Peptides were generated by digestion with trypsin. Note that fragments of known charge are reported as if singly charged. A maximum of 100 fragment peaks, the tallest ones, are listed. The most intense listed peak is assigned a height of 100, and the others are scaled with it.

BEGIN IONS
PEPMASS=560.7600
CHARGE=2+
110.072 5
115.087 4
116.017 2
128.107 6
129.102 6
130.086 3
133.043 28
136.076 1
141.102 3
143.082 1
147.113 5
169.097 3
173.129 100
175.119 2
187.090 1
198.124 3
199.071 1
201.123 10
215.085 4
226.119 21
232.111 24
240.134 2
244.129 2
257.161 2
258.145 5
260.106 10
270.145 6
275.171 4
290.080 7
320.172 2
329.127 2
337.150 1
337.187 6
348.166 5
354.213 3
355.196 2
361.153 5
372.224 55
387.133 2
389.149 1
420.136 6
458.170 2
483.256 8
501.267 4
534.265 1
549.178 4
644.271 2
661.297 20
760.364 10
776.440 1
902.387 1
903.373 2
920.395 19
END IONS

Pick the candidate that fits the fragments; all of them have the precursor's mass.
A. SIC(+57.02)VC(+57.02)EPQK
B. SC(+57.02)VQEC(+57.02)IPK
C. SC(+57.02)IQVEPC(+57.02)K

A.

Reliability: very strong
Annotated peaks: 129.102 (y1-H2O), 130.086 (y1-NH3), 133.043 (imm C(cam)), 147.113 (y1), 173.129 (a2), 198.124 (int PQ-CO), 201.123 (b2), 226.119 (int PQ), 232.111 (int C(+57.02)V-CO), 257.161 (y2-H2O), 258.145 (y2-NH3), 260.106 (int C(+57.02)V), 275.171 (y2), 290.080 (int C(+57.02)E), 354.213 (y3-H2O), 355.196 (y3-NH3), 361.153 (b3), 372.224 (y3), 387.133 (int C(+57.02)EP), 389.149 (int VC(+57.02)E), 420.136 (int C(+57.02)VC(+57.02)), 483.256 (y4-H2O), 501.267 (y4), 549.178 (int C(+57.02)VC(+57.02)E), 644.271 (y5-NH3), 661.297 (y5), 760.364 (y6), 902.387 (y7-H2O), 903.373 (y7-NH3), 920.395 (y7)